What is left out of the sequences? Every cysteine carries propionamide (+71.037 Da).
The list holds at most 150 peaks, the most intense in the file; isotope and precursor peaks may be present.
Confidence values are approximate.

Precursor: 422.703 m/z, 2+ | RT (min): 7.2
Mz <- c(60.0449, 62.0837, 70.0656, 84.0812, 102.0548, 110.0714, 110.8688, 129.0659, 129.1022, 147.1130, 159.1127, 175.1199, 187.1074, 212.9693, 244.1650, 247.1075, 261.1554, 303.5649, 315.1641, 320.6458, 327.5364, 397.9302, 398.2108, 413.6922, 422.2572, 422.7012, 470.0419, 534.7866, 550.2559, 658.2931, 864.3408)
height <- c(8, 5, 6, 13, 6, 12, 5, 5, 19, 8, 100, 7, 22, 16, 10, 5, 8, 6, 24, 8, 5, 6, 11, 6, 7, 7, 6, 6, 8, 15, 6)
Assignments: 60.04 a1, 84.08 imm K-NH3, 102.05 imm E, 110.07 imm H, 129.10 y1-H2O, 147.11 y1, 159.11 a2, 187.11 b2, 261.16 y2, 320.65 y5-H2O(2+), 398.21 y3, 413.69 parent-H2O(2+), 422.70 parent(2+), 658.29 y5
Possible peptides:
1. SVEMHNK, 0.95
Mods: none
Calculated mass: 843.3909 Da
Intensity explained: 65%
Taxon: Bos taurus
Observed mass: 843.391 Da
Order not shown by the fragments: S1-V2, E3-M4

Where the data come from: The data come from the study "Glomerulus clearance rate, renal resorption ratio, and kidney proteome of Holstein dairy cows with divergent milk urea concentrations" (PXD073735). The origin of the sample is Bos taurus. Experimental condition: strain: German Holstein; material: kidney cortex and medulla; medium: total mixed ration, 15% crude protein. Peptides were generated by digestion with trypsin. Spectra from Q Exactive HF.